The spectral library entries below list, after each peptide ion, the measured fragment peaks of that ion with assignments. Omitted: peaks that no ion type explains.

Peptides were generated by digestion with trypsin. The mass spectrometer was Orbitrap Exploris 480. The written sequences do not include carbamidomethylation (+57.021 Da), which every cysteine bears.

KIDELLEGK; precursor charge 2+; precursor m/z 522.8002
- 916.50 (96) = y8,
- 898.49 (5) = b8,
- 841.46 (7) = b7,
- 803.41 (95) = y7,
- 712.42 (6) = b6,
- 688.39 (16) = y6,
- 599.34 (10) = b5,
- 571.34 (6) = a5,
- 486.26 (4) = b4,
- 471.24 (17) = int IDEL,
- 469.23 (4) = b4-NH3,
- 468.25 (2) = b4-H2O,
- 446.26 (15) = y4,
- 358.16 (29) = int IDE,
- 357.21 (4) = b3,
- 356.22 (2) = int ELL,
- 339.20 (3) = b3-H2O,
- 333.18 (19) = y3,
- 315.17 (19) = y3-H2O,
- 242.19 (3) = b2,
- 225.16 (2) = b2-NH3,
- 224.18 (4) = b2-H2O,
- 214.19 (4) = a2,
- 204.13 (40) = y2,
- 187.11 (4) = y2-NH3,
- 186.12 (8) = y2-H2O,
- 147.11 (13) = y1,
- 130.09 (9) = y1-NH3,
- 129.10 (100) = y1-H2O
Match confidence: confident

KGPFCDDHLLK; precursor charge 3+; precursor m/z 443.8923
- 1201.57 (20) = y10,
- 1144.54 (28) = y9,
- 1127.51 (16) = y9-NH3,
- 1047.49 (36) = y8,
- 957.39 (42) = b8,
- 929.39 (22) = a8,
- 900.42 (33) = y7,
- 820.33 (20) = b7,
- 803.31 (7) = b7-NH3,
- 740.39 (16) = y6,
- 705.30 (7) = b6,
- 625.37 (14) = y5,
- 510.34 (11) = y4,
- 470.69 (7) = b8-NH3(2+),
- 373.28 (8) = y3,
- 366.18 (6) = int DHL,
- 260.20 (22) = y2,
- 255.67 (7) = y4(2+),
- 169.10 (8) = b2-NH3,
- 147.11 (57) = y1,
- 133.04 (9) = C(cam) immonium,
- 130.09 (37) = y1-NH3,
- 129.10 (100) = y1-H2O,
- 120.08 (53) = F immonium,
- 110.07 (51) = H immonium
Match confidence: confident